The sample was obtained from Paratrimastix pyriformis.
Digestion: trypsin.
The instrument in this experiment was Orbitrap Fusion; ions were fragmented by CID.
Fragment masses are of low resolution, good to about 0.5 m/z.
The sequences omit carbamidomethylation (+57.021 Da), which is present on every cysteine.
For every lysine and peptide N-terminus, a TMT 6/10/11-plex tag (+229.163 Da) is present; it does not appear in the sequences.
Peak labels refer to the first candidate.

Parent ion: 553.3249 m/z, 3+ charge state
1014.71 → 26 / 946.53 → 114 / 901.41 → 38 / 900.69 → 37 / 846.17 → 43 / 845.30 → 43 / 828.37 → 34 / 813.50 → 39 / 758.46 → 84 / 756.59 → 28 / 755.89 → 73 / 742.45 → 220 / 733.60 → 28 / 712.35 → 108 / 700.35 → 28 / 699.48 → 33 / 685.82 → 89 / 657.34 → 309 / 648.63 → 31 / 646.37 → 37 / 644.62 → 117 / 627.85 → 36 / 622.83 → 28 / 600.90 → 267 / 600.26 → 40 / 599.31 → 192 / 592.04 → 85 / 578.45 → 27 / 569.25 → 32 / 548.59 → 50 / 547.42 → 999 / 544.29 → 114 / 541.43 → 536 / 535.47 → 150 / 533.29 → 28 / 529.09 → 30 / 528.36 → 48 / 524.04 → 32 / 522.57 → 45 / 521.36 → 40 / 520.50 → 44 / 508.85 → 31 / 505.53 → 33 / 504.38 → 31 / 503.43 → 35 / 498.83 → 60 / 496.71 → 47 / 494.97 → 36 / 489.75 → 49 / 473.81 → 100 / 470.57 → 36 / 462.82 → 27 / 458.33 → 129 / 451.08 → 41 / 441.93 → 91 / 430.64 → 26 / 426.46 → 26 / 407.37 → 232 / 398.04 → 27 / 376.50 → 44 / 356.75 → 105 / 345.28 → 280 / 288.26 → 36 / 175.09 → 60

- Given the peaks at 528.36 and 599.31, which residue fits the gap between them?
  A gap of 70.95 fits alanine (A), residue mass 71.04.

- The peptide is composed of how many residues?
  13 residues.

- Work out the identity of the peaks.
  175.09 y(1); 288.26 y(2); 345.28 y(3); 458.33 y(4); 758.46 y(6); 946.53 y(8); 473.81 y(8)++; 622.83 y(11)++; 528.36 b(3); 599.31 b(4); 712.35 b(5); 356.75 b(5)++; 813.50 b(6); 407.37 b(6)++; 900.69 b(7); 1014.71 b(8); 600.90 b(9)++; 657.34 b(10)++; 685.82 b(11)++; 742.45 b(12)++; 441.93 b(7)-H2O++; 592.04 b(9)-H2O++; 547.42 p-H2O+++; 600.26 b(4) 13C

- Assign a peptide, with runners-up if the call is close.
  ALNALTSNWIGLR
Match probability: 0.99

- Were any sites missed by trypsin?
  Zero missed sites.

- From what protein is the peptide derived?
  ATP-binding cassette sub-family D member 3 (PAPYR_2517, A0ABQ8UTL4), residues 899 to 911.

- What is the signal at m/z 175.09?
  The ion y(1) gives the peak at m/z 175.09; it corresponds to the last residue (R), charge 1+.

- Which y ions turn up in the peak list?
  y1, y2, y3, y4, y6, y8 and y11.